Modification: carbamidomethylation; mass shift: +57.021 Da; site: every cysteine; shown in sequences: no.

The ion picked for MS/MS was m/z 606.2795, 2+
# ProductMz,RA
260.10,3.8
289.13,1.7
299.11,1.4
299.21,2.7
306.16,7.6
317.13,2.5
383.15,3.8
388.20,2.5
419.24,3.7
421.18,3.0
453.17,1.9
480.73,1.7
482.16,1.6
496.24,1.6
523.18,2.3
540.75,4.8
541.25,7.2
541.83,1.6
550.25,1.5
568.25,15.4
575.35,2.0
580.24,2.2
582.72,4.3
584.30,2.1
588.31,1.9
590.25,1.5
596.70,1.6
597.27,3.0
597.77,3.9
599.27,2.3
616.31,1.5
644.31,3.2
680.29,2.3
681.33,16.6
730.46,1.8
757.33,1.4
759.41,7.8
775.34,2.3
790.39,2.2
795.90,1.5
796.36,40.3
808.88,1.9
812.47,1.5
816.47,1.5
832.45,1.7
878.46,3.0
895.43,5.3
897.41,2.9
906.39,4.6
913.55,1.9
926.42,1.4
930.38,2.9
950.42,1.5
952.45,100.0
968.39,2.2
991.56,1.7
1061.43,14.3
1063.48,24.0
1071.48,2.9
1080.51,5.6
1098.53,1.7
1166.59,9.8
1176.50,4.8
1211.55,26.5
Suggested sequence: MQGVDIFDMR
Probability correct: 0.99
Modifications: none
Elemental formula: C51H82N14O16S2
Precursor mass error: -2.5 ppm
Bond coverage: 8 of 9
Species: Periconia digitata
Neutral mass: 1210.544 Da
What each peak is: 306.16 y2, 421.18 y3, 568.25 y4, 681.33 y5, 796.36 y6, 895.43 y7, 952.45 y8, 1080.51 y9, 540.75 y9^2, 260.10 b2, 317.13 b3, 644.31 b6, 906.39 b8, 1063.48 y9-NH3, 299.11 b3-H2O, 289.13 a3, 616.31 a6, 597.27 precursor-H2O^2, 597.77 precursor-NH3^2, 1211.55 precursor

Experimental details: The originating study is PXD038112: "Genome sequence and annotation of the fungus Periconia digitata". Organism of origin: Periconia digitata. Recorded for this sample: strain: Y3 (CNCM I-4278); material: mycelium. The digesting enzyme was trypsin. The instrument in this experiment was timsTOF Pro.